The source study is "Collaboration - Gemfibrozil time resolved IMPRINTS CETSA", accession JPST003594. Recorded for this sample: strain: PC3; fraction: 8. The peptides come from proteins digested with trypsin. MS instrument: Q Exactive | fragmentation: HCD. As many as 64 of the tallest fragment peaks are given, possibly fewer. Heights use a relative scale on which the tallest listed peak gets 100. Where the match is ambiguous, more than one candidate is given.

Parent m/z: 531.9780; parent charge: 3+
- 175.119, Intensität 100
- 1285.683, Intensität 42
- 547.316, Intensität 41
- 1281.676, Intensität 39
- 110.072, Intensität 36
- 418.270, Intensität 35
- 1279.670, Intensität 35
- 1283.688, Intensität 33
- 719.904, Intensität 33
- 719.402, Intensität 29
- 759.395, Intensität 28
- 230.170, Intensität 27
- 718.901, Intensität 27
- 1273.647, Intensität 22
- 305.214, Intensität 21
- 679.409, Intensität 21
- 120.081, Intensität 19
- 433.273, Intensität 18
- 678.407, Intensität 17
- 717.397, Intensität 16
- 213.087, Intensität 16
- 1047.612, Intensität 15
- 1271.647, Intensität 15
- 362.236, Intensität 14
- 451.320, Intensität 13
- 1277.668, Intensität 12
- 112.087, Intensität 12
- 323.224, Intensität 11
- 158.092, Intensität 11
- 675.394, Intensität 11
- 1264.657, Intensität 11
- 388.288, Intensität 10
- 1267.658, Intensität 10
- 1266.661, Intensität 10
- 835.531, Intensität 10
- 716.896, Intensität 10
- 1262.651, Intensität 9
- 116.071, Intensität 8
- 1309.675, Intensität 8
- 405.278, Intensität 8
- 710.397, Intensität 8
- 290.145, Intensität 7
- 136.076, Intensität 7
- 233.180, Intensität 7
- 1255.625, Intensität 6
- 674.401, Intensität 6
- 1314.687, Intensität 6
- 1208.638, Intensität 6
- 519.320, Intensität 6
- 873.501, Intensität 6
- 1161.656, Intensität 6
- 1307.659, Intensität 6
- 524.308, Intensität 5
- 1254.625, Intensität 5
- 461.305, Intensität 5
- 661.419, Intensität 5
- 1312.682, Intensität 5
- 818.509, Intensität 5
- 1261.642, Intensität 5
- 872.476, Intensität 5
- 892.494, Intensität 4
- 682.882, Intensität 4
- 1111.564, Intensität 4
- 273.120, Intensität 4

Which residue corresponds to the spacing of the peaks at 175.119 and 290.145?
The gap amounts to 115.026; the matching residue is aspartate (D) at residue mass 115.027.

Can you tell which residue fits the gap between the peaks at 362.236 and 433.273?
With a residue mass of 71.037, alanine (A) matches the gap of 71.037.

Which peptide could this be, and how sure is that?
(+304.21)-GANPDLK(+304.21)DR [near certain]

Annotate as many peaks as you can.
112.09 Imm-R-NH3 | 158.09 y1-NH3 | 175.12 y1 | 273.12 y2-NH3 | 290.15 y2 | 305.21 cleaved tag | 362.24 b1 | 405.28 a2 | 418.27 y4++ | 433.27 b2 | 519.32 a3 | 524.31 y6++ | 547.32 b3 | 661.42 int. DLK(+304.21) | 759.40 b5 | 818.51 y4-NH3 | 835.53 y4 | 872.48 b6 | 873.50 int. PDLK(+304.21)D | 1047.61 y6 | 1161.66 y7

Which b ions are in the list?
b1, b2, b3, b5 and b6.

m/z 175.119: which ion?
m/z 175.119 is y1: the last residue (R), charge 1+.

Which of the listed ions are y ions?
y1, y2, y4, y6 and y7.